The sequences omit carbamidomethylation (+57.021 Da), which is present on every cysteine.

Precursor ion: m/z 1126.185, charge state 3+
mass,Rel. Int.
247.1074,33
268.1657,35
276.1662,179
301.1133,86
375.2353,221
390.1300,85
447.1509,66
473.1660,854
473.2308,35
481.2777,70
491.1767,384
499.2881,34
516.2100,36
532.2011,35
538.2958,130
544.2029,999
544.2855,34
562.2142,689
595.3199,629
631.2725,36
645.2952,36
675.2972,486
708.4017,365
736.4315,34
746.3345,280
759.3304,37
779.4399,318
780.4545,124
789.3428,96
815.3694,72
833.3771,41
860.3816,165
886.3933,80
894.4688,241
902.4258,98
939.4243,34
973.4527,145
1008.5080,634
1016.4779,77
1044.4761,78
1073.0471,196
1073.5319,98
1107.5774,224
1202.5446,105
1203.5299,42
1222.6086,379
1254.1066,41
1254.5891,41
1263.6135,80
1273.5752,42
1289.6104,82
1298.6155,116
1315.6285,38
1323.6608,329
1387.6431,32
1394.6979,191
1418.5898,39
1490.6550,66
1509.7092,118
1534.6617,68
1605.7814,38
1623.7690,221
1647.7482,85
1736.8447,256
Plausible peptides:
1. (ac)-QNYTALASAVDAMDFINDATDVNDALGYVTR, 90%
Modifications: acetylation on the N-terminus
Share of listed intensity explained: 41%
Species: Homo sapiens
Observed mass: 3375.533 Da
Fragment ions:
y2: 276.1662
y3: 375.2353
y4: 538.2958
y5: 595.3199
y6: 708.4017
y7: 779.4399
y8: 894.4688
y9: 1008.5080
y10: 1107.5774
y11: 1222.6086
y12: 1323.6608
y13: 1394.6979
y14: 1509.7092
y15: 1623.7690
y16: 1736.8447
b4-NH3: 532.2011
internal NDA: 301.1133

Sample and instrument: The analysed material came from Homo sapiens. Experimental condition: material: lung tissue; clinical group: lung adenocarcinoma tumor; method: nanoLC-MS/MS, Q Exactive Plus, data-dependent, label-free. The peptide ions were fragmented by HCD.